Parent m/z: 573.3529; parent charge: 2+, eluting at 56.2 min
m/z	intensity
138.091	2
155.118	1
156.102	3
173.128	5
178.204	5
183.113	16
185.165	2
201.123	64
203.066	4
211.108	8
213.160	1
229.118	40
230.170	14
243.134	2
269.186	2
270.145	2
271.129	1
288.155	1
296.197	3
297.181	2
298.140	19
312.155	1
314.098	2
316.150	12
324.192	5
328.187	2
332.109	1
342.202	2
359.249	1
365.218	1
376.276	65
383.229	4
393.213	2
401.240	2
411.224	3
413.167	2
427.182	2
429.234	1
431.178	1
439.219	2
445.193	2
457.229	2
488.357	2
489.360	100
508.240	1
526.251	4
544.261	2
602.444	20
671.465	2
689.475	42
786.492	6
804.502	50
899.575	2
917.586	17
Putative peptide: EVIDSIIK[TMT6plex] (99%)
Modified residues: a TMT 6/10/11-plex tag on K8 | Elemental formula: C49[13C]4H93N10[15N]O16 | Calculated monoisotopic mass: 1144.6906 Da | Bond coverage: 6 of 7 | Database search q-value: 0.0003 | Species: Mus musculus | Precursor neutral mass: 1144.691 Da | Residues whose order the peaks leave open: E1-V2
Annotated peaks: 489.36 y2+ | 376.28 y1+ | 201.12 a2+ | 804.50 y5+ | 689.48 y4+ | 229.12 b2+ | 602.44 y3+ | 298.14 int IDS-H2O | 917.59 y6+ | 230.17 intact tag | 316.15 int IDS | 211.11 b2-H2O+ | 786.49 y5-H2O+ | 324.19 b3-H2O+ | 203.07 int DS | 526.25 b5-H2O+ | 439.22 b4-H2O+ | 671.47 y4-H2O+ | 185.17 int VI-CO | 899.58 y6-H2O+ | 342.20 b3+ | 328.19 int VID | 544.26 b5+ | 457.23 b4+ | 213.16 int VI | 359.25 y1-NH3+ | 429.23 a4+

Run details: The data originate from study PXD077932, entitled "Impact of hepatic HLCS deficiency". The sample material stems from Mus musculus. Experimental condition: run type: fraction series; material: liver; genotype: Hlcs floxed; time: 24 h fasted; tmt mix: eGFP-injected control and iCre-injected Hlcs liver knockout; fraction: 20. The proteins were cleaved with trypsin. Instrument: Orbitrap Fusion Lumos; fragmentation: HCD.